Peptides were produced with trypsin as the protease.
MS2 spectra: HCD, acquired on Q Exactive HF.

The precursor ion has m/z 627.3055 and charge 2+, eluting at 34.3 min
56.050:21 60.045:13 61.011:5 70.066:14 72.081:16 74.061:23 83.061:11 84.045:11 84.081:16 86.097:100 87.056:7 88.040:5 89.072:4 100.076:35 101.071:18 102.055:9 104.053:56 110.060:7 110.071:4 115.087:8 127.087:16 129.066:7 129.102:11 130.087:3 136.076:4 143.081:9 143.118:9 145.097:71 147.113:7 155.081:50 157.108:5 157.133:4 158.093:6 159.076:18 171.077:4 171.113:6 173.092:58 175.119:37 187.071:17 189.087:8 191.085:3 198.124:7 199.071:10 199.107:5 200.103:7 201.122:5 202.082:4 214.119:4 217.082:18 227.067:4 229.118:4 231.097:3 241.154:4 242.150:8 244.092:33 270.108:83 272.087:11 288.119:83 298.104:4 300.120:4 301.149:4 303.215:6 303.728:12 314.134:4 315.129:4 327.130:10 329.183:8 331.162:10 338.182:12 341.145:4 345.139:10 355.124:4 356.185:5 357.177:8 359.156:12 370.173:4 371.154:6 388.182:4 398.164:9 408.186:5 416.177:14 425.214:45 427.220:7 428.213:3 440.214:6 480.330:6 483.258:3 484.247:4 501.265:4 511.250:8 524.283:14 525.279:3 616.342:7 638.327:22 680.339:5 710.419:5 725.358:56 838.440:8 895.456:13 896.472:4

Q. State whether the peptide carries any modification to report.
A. No modification to report.

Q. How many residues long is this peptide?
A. Length: 12 residues.

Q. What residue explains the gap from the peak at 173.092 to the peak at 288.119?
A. Delta = 115.027; match: aspartate (D) (residue mass 115.027).

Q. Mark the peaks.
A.
86.097 → imm L/I
270.108 → b_3-18
288.119 → b_3
145.097 → a_2
173.092 → b_2
725.358 → y_6
155.081 → b_2-18
425.214 → y_3
175.119 → y_1
244.092 → int. DAG
74.061 → imm T
638.327 → y_5
217.082 → int. TD
159.076 → int. DA-28
101.071 → int. AG-28
187.071 → int. DA
72.081 → imm V
524.283 → y_4
416.177 → b_5
895.456 → y_8
60.045 → imm S
359.156 → b_4
338.182 → y_2
345.139 → int. TDAG
331.162 → a_4
199.071 → int. TD-18
398.164 → b_5-18
143.118 → int. GL-28
189.087 → int. TD-28
357.177 → int. DAGL
329.183 → int. AGLS
511.250 → b_6-18
838.440 → y_7
242.150 → int. AGL
87.056 → imm N
129.066 → int. AG
171.113 → int. GL
158.093 → y_1-17
157.108 → y_1-18
408.186 → y_3-17
88.040 → imm D
201.122 → int. LS
202.082 → int. SN
341.145 → b_4-18
388.182 → a_5
214.119 → int. NV
136.076 → imm Y
301.149 → int. SNV

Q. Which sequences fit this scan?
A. ATDAGLSNVSYR
P(correct): 90%
Runners-up: none close

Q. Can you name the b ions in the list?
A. b2, b3, b4 and b5.

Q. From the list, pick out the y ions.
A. y1, y2, y3, y4, y5, y6, y7 and y8.

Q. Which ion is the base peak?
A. Peak m/z 86.097 -> imm L/I: the immonium ion of leucine or isoleucine.